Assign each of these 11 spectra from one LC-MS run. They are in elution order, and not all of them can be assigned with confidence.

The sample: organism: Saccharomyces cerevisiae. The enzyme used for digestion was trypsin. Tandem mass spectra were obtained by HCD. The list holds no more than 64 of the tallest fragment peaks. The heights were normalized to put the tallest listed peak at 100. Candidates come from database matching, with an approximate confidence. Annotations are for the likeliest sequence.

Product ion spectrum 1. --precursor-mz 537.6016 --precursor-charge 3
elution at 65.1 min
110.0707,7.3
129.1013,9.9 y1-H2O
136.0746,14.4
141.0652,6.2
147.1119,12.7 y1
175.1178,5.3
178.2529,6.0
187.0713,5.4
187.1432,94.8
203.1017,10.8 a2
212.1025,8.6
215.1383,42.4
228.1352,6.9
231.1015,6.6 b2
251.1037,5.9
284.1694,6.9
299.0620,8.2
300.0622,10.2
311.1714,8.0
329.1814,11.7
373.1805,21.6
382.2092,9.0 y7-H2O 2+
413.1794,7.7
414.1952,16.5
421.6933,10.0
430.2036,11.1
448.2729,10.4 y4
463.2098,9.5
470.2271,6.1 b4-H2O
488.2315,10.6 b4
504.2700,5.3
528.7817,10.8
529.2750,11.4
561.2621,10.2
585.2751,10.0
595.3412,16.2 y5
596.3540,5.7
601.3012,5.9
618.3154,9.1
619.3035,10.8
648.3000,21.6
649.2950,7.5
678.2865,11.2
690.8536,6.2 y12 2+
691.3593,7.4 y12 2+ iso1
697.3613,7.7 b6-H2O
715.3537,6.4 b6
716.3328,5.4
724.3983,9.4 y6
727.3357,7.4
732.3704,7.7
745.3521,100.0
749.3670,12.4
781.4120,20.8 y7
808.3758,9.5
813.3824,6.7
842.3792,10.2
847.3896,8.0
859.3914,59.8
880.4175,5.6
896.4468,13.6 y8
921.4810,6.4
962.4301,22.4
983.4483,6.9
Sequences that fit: {"TEKEINN(deam)GEFTSIK": "95%"}
Intensity explained: 19%; Observed mass: 1609.783 Da

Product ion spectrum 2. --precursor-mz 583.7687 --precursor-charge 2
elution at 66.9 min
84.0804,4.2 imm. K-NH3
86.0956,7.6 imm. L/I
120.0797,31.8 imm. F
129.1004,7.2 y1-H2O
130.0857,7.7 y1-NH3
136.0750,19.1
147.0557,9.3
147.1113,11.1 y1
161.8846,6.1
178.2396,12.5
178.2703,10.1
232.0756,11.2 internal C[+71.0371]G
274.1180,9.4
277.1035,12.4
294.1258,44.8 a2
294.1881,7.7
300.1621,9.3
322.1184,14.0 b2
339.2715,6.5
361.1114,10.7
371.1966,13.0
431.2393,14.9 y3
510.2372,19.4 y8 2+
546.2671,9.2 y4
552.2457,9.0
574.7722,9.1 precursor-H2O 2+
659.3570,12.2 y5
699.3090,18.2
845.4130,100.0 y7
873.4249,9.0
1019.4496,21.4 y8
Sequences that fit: {"FC[+71.0371]GEIDHFK": "90%"}
Observed mass: 1165.523 Da

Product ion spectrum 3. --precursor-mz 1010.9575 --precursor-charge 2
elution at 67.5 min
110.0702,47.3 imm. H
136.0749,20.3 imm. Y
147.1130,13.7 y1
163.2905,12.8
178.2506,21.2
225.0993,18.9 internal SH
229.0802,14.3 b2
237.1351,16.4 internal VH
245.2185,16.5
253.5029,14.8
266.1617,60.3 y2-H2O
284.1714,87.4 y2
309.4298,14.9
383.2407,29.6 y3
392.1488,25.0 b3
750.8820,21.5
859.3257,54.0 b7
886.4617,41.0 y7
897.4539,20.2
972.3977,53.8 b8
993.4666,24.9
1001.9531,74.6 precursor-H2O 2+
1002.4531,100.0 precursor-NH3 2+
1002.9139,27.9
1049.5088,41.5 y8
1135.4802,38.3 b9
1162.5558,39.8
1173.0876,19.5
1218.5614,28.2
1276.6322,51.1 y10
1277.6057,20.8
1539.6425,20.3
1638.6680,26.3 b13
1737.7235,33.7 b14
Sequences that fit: {"[+42.0106]-ADYESHNLYTC[+71.0371]EVVHK": "35%", "none of these": "65%"}
Observed mass: 2019.900 Da

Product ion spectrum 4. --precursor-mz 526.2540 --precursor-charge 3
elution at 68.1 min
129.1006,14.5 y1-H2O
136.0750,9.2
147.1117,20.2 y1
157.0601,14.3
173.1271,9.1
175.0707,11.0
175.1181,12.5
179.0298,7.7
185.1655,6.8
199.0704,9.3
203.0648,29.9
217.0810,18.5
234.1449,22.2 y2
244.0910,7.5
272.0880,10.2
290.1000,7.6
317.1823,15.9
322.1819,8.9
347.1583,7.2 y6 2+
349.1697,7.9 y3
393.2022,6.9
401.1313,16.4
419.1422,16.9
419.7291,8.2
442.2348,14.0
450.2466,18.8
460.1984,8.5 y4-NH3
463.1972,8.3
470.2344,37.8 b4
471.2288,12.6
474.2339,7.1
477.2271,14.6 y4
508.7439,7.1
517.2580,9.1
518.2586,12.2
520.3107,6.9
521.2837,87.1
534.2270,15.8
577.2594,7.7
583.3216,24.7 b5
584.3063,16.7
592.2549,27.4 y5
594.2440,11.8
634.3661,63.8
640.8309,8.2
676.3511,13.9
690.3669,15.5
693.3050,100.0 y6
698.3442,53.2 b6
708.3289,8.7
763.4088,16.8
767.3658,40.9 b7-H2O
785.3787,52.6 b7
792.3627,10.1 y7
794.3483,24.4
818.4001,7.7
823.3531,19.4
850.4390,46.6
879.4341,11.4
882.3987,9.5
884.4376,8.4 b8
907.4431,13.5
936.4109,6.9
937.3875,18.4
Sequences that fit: {"(ac)-RDGVLDSVTDQDSK": "70%", "none of these": "30%"}
Observed mass: 1575.740 Da

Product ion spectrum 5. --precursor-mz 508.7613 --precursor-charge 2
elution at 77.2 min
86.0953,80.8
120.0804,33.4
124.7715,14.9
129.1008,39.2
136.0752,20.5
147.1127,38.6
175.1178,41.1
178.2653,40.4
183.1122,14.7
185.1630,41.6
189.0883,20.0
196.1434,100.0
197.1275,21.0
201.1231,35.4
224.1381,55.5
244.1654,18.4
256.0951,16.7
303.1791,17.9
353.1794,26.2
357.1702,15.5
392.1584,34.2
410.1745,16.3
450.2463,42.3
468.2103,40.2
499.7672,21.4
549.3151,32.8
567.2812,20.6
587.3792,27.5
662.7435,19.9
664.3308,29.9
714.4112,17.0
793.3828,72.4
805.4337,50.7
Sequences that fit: none found
Observed mass: 1015.508 Da

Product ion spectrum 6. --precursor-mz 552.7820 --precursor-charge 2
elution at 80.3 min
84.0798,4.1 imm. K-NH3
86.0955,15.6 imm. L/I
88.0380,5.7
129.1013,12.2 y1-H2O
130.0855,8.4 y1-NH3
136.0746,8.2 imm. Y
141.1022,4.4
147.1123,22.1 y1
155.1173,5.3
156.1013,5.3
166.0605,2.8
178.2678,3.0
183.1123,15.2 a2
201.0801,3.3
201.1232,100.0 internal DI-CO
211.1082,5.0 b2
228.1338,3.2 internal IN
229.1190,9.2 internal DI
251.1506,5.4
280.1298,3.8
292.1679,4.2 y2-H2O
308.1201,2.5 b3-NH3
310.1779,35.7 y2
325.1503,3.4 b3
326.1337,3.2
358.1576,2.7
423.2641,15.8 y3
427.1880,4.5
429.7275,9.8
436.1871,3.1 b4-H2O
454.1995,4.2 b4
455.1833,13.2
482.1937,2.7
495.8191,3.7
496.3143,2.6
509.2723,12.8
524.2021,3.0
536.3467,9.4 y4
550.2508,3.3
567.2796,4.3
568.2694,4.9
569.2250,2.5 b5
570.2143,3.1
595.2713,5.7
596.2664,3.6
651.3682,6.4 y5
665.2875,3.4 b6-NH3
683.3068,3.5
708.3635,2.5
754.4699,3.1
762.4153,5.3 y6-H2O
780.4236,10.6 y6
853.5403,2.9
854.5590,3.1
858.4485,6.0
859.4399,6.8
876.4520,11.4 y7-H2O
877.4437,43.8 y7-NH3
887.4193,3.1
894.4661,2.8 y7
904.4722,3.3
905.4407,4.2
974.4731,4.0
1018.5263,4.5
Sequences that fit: {"D(-h2o)INEDILYK": "45%", "DINE(-h2o)DILYK": "35%", "none of these": "20%"}
The doubt is over which residue is modified.
Observed mass: 1103.549 Da

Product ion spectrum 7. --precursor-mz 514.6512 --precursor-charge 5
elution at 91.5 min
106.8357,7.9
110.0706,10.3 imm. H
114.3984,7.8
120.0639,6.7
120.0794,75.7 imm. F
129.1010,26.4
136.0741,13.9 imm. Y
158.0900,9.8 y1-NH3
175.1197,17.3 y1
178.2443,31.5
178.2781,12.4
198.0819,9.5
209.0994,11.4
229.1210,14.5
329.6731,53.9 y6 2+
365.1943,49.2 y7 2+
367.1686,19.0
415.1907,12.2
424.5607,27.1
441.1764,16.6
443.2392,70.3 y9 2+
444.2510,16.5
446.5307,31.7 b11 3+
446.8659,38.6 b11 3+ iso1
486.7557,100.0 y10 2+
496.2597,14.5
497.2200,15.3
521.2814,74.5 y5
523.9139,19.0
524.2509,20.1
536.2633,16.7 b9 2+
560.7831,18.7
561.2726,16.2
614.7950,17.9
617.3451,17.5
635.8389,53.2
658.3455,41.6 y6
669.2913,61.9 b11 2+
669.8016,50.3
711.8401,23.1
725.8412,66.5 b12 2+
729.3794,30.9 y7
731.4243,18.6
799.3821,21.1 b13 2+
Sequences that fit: {"LKDNHATYQLDLFSGVAHGFAAR, carrying a calcium ion in place of two protons (+37.947 Da) at an undetermined site": "40%", "none of these": "60%"}
Observed mass: 2568.220 Da

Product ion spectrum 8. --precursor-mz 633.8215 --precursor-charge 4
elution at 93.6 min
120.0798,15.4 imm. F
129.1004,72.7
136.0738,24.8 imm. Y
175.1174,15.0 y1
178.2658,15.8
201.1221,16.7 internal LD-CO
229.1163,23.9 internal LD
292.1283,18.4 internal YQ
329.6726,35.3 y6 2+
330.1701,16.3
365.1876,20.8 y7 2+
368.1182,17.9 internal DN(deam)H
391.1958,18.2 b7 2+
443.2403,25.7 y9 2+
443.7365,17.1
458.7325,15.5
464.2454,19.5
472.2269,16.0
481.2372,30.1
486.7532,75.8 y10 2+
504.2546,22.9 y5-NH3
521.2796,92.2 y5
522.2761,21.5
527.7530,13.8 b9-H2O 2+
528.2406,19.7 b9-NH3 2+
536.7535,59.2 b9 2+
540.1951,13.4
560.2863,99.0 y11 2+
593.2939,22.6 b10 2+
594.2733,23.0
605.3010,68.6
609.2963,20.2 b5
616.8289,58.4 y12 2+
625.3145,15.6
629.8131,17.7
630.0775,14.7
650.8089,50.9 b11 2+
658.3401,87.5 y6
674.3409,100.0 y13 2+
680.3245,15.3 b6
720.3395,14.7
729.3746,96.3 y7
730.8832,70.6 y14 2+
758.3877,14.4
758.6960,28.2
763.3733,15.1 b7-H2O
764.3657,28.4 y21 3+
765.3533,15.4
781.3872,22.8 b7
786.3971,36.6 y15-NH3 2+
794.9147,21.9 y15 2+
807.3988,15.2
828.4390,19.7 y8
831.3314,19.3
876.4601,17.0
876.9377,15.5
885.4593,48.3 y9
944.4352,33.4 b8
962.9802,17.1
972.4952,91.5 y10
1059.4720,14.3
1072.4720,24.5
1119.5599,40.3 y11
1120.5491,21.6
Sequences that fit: {"LKDN(deam)HATYQLDLFSGVAHGFAAR": "90%"}
Intensity explained: 72%; Observed mass: 2531.257 Da

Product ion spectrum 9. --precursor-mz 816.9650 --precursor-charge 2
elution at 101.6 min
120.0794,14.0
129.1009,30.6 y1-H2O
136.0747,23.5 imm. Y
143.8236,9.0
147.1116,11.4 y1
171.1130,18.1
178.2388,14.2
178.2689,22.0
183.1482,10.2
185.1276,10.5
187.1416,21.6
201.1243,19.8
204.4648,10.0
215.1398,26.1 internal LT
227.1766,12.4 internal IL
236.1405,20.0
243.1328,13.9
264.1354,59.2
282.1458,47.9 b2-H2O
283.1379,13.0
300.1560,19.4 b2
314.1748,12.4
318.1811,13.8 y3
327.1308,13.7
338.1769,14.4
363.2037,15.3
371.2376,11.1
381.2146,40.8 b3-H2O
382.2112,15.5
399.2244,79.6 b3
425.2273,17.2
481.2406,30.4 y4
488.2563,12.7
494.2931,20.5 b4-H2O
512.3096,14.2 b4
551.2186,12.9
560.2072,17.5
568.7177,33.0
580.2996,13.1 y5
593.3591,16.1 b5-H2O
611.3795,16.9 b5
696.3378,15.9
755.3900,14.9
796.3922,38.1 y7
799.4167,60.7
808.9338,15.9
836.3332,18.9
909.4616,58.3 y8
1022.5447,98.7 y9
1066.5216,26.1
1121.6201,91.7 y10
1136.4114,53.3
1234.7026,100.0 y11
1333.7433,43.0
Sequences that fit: {"EK(ac)VIVILTDVYGNK": "70%", "(ac)-EKVIVILTDVYGNK": "15%", "none of these": "15%"}
The doubt is over which residue is modified.
Observed mass: 1631.915 Da

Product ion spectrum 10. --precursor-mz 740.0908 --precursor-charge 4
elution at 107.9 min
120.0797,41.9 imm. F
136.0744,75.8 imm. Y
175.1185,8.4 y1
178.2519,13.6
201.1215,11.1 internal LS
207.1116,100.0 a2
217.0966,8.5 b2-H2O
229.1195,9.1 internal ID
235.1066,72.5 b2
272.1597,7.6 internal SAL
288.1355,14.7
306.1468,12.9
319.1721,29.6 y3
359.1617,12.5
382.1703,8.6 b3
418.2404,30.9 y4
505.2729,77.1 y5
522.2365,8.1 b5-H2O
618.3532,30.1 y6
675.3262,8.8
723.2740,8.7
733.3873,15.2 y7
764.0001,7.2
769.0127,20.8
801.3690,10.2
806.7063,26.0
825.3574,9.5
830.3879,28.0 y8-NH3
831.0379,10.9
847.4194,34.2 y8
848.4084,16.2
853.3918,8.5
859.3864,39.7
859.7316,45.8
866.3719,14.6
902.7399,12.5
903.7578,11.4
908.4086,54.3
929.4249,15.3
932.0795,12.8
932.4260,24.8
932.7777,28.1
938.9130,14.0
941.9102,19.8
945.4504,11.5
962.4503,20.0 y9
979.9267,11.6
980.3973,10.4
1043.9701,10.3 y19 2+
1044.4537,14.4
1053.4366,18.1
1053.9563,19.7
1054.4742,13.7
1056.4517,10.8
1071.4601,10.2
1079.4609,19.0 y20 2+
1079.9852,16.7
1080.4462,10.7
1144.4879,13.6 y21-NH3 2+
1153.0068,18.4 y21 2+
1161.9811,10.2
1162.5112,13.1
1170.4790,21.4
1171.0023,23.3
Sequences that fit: {"YAFSALFANDNLFAQGNIDNDLSVSGR plus a calcium ion in place of two protons (+37.947 Da), site not determined": "90%"}
Observed mass: 2956.334 Da

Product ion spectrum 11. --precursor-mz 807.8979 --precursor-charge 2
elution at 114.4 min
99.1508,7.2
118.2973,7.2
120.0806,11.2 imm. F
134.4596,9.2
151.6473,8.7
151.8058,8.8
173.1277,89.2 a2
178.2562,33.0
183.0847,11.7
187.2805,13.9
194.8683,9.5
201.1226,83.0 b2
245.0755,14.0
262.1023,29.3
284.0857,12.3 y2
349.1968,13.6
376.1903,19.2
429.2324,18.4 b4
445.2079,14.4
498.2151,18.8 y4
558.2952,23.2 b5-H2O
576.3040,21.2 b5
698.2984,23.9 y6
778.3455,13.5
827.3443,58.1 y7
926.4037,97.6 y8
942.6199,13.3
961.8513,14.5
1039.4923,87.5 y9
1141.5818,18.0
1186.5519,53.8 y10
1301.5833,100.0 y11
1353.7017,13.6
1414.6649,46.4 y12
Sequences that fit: {"SLIDFLVEEATLNE with a sodium ion in place of a proton (+21.982 Da); the site is not settled": "90%"}
Observed mass: 1613.781 Da